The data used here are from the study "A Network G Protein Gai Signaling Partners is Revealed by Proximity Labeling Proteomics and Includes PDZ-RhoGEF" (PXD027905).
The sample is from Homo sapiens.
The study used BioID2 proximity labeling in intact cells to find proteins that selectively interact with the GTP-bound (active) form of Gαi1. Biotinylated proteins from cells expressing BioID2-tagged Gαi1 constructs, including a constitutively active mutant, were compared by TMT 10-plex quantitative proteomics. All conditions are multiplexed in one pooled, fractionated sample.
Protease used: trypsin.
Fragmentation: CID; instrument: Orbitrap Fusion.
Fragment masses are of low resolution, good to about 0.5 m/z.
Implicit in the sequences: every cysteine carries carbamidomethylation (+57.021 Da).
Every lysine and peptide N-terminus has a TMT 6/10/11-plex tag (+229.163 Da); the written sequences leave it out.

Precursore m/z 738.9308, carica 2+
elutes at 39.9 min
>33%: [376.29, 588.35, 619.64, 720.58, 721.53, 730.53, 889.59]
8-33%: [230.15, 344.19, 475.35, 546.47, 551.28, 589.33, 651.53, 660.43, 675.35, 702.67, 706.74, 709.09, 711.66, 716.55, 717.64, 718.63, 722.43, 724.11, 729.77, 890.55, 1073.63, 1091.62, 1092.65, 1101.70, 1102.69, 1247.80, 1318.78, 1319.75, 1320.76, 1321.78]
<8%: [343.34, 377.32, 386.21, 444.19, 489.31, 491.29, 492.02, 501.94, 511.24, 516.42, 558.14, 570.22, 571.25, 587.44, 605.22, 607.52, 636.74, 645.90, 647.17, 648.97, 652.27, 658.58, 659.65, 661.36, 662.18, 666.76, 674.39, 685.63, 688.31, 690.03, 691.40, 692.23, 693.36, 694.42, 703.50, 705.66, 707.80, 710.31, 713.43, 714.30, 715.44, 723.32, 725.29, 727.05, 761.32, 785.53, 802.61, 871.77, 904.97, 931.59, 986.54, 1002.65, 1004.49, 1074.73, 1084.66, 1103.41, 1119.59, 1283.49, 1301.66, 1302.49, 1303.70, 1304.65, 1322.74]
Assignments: 376.29 y1, 475.35 y2, 674.39 y4, 802.61 y5, 889.59 y6, 1004.49 y7, 1091.62 y8, 386.21 b1, 588.35 b3, 675.35 b4, 931.59 b6, 1002.65 b7, 1101.70 b8, 551.28 b8 2+, 986.54 y7-H2O, 571.25 b3-NH3, 1084.66 b8-NH3, 546.47 y3 or y8 2+, 1073.63 y8-H2O or a8, 729.77 p-H2O 2+, 377.32 y1 isotope, 589.33 b3 isotope, 890.55 y6 isotope, 1092.65 y8 isotope, 1102.69 b8 isotope
Plausible peptides:
* RSDSQQAVK: confident, 99%
Molecular formula: C56[13C]8H111N17[15N]2O20
Precursor error: +0.6 ppm
Explained intensity: 34%
Cleavages seen: 8 of 8
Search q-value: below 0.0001
Species: Homo sapiens
Measured neutral mass: 1475.847 Da
Order taken from the database: none